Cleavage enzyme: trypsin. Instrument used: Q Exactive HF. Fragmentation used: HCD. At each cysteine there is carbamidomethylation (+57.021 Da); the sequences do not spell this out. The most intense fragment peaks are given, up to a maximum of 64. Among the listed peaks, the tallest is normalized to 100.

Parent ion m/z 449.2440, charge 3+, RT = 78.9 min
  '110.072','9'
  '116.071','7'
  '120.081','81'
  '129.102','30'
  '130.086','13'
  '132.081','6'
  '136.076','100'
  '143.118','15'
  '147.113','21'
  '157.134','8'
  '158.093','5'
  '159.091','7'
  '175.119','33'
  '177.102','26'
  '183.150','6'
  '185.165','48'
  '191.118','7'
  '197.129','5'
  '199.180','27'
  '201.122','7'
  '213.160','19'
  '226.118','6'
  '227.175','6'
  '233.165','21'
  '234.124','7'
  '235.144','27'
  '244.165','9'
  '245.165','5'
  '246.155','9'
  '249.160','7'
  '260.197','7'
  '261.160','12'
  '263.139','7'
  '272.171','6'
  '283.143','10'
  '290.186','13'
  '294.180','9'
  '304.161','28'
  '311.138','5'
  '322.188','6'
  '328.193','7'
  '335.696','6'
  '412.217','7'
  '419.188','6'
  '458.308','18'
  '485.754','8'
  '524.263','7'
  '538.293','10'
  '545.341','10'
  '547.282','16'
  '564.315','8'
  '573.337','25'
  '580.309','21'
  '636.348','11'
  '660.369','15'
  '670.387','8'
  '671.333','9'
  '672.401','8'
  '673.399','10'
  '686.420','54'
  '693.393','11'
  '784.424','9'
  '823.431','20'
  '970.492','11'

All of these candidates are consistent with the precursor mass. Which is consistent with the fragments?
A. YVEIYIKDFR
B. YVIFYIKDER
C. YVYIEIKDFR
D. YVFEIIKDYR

Pick B, YVIFYIKDER.

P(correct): 0.99
Explained peaks:
- 175.12: y1
- 304.16: y2
- 419.19: y3
- 547.28: y4
- 660.37: y5
- 823.43: y6
- 412.22: y6(2+)
- 970.49: y7
- 485.75: y7(2+)
- 263.14: b2
- 158.09: y1-17
- 235.14: a2
- 120.08: imm. F
- 136.08: imm. Y